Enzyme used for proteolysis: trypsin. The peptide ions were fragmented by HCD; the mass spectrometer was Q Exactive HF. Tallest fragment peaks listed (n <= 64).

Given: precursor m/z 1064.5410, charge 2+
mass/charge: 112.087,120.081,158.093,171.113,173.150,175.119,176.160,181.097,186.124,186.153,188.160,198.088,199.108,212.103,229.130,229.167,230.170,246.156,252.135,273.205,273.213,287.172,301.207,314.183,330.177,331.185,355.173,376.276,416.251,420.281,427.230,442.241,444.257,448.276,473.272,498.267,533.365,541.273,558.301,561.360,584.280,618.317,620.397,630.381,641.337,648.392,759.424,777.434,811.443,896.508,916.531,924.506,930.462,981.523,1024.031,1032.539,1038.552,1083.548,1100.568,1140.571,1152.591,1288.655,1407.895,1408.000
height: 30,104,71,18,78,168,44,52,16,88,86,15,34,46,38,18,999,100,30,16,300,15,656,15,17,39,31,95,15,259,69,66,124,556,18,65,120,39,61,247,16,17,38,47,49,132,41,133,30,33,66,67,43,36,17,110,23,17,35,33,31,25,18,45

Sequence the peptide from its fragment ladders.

Converting the precursor at m/z 1064.5410 (2+) to neutral mass gives 2127.067 Da.

y series, C-terminal residue first, counted from water plus a proton (19.018):
y1 175.119: +156.101 = R
y2 246.156: +71.037 = A
y4 444.257: +198.101 = a gap, perhaps P + T
y5 558.301: +114.044 = N
From the end of the y ladder to the whole peptide (MH+): 1569.77 = an unassigned stretch

Take a proton (1.007) as the start and read the b series from the N-terminus:
b1 301.207: +300.200 = A with the terminal +229.16
b2 448.276: +147.069 = F
b3 561.360: +113.084 = L/I
b4 648.392: +87.032 = S
b5 777.434: +129.042 = E
b6 924.506: +147.072 = F
b7 981.523: +57.017 = G
b8 1038.552: +57.029 = G
b9 1152.591: +114.039 = N

Across the two ladders, b 1152.591 to the complement of y 558.301: 418.19 = an unassigned stretch

Result: [+229.1629]-AFLSEFGGN(418.19 Da)N(198.101 Da)AR, incomplete where a mass is shown. Leu and Ile weigh the same, so both are written L.

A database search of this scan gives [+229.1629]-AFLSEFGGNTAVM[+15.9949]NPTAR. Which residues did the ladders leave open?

TAVM[+15.9949] weighs 418.189, for the gap of 418.19.
PT weighs 198.100, for the gap of 198.101.
Calculated mass 2127.062 Da; observed 2127.067 Da.

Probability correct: 99%
Matched peaks:
175.119  y1
246.156  y2
444.257  y4
558.301  y5
301.207  b1
448.276  b2
561.360  b3
648.392  b4
777.434  b5
924.506  b6
981.523  b7
1038.552  b8
1152.591  b9
158.093  y1-NH3
229.130  y2-NH3
330.177  y3-NH3
427.230  y4-NH3
541.273  y5-NH3
641.337  y6-CH4SO
811.443  y8-CH4SO
1083.548  y11-CH4SO
1140.571  y12-CH4SO
630.381  b4-H2O
759.424  b5-H2O
273.213  a1
420.281  a2
533.365  a3
620.397  a4
896.508  a6
1032.539  prec-CH4SO^2
171.113  AV internal
181.097  PT-H2O internal
199.108  PT internal
212.103  NP internal
112.087  imm. R-NH3
120.081  imm. F
230.170  whole tag